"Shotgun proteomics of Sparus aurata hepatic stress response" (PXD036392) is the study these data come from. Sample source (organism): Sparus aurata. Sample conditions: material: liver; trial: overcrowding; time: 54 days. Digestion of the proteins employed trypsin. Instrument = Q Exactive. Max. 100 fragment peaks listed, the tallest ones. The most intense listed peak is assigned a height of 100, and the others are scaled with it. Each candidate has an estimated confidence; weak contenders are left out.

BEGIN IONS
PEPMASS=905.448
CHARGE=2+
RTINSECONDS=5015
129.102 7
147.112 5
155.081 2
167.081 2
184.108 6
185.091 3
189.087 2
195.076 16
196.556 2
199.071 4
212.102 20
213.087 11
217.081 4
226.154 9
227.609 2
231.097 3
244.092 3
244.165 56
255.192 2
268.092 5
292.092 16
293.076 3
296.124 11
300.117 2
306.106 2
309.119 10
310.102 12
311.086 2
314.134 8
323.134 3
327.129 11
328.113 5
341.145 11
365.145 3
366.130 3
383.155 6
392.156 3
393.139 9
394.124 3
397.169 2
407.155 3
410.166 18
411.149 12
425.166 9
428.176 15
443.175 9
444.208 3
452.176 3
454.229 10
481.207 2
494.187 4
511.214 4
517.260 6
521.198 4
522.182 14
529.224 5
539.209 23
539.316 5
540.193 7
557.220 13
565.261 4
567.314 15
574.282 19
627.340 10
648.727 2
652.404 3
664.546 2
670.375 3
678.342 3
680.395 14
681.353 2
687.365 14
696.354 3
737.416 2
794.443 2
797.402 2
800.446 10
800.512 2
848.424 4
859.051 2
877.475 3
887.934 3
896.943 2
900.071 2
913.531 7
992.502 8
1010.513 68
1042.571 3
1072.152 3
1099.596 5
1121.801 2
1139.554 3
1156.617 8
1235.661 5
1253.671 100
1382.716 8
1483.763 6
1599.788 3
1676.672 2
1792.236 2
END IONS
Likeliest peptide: NPDTEPGGELLLGGTDPK, probability 0.99
Mods: none
Elemental formula: C77H124N20O30
Calculated monoisotopic mass: 1808.8792 Da
Intensity explained: 67%
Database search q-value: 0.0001
Measured neutral mass: 1808.881 Da
Residues the ladder does not order: G14-D16
Interpreted peaks:
y1-H2O 129.102
y1 147.112
int. PG 155.081
a2 184.108
int. PD-CO 185.091
int. DT-CO 189.087
b2-NH3 195.076
int. DT-H2O 199.071
b2 212.102
int. PD 213.087
int. DT 217.081
y2-H2O 226.154
int. TE 231.097
int. GGE 244.092
y2 244.165
int. PDT-H2O 296.124
b3-H2O 309.119
b3-NH3 310.102
int. PDT 314.134
b3 327.129
int. EPGG 341.145
b4-H2O 410.166
b4-NH3 411.149
b4 428.176
int. PDTE 443.175
int. PGGEL 454.229
y5 517.260
a5 529.224
b5-H2O 539.209
b5-NH3 540.193
b5 557.220
int. PGGELL 567.314
y6 574.282
y13(2+) 627.340
y7 687.365
y8 800.446
y17(2+) 848.424
y9 913.531
y10 1042.571
y11 1099.596
y12 1156.617
y13-H2O 1235.661
y13 1253.671
y14 1382.716
y15 1483.763